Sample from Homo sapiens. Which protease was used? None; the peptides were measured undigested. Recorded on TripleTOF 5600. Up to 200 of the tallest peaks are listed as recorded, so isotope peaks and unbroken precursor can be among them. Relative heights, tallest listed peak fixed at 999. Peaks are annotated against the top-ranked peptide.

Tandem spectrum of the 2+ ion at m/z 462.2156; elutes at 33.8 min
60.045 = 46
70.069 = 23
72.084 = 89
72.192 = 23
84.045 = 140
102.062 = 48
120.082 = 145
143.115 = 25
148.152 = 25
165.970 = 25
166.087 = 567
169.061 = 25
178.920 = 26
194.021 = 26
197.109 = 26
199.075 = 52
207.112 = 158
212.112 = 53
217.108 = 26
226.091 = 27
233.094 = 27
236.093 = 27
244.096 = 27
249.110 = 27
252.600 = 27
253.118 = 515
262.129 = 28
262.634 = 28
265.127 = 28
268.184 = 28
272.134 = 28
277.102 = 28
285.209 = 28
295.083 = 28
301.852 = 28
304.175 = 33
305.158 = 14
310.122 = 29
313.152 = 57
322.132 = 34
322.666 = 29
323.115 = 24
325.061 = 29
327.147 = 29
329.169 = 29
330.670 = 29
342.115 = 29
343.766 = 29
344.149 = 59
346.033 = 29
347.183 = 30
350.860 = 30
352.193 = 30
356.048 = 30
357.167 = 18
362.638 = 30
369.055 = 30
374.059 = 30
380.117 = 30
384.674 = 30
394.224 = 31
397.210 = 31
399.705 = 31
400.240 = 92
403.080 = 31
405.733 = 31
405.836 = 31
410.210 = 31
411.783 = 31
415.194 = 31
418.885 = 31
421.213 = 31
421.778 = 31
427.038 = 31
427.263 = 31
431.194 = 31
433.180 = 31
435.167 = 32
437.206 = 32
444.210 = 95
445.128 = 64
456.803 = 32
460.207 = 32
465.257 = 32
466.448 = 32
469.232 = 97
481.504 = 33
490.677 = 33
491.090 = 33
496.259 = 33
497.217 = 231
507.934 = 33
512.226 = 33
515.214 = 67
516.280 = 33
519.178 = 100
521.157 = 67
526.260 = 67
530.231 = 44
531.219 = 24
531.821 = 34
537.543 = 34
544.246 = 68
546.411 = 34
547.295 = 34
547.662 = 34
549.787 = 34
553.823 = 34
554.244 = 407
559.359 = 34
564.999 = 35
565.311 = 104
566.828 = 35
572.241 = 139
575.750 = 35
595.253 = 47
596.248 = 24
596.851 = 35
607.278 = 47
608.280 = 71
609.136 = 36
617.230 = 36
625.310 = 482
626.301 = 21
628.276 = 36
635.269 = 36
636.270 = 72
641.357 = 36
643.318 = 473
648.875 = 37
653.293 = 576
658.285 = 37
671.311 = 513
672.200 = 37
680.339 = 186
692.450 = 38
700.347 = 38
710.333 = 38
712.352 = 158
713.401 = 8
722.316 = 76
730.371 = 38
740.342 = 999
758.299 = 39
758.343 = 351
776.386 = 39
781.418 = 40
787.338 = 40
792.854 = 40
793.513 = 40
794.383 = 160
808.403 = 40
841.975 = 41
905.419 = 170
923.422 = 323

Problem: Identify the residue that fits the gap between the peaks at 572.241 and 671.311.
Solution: Spacing 99.070 -> valine (V), residue mass 99.068.

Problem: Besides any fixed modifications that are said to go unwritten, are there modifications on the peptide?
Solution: No.

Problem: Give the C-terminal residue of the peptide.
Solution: F = phenylalanine.

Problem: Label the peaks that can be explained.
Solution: 166.087 -> y1 +F | 253.118 -> y2 +S | 352.193 -> y3 +V | 565.311 -> y5 +RG | 680.339 -> y6 +D | 794.383 -> y7 +N | 244.096 -> b2 +EN | 515.214 -> b4 +DR | 572.241 -> b5 +G | 671.311 -> b6 +V | 758.343 -> b7 +S | 547.295 -> y5-H2O | 497.217 -> b4-H2O | 249.110 -> b4-H2O 2+ | 653.293 -> b6-H2O | 740.342 -> b7-H2O | 544.246 -> a5 | 643.318 -> a6 | 923.422 -> parent | 272.134 -> int(DR) | 60.045 -> immonium S | 84.045 -> immonium E-H2O | 120.082 -> immonium F

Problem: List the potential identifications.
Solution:
1. ENDRGVSF, almost certain

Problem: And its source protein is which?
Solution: Serine/threonine-protein phosphatase PP1-alpha catalytic subunit (PPP1CA, P62136), residues 218 to 225 (shared; other genes: 2).

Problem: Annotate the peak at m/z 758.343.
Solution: Peak at m/z 758.343, assigned b7: the first 7 residues (ENDRGVS), charge 1+.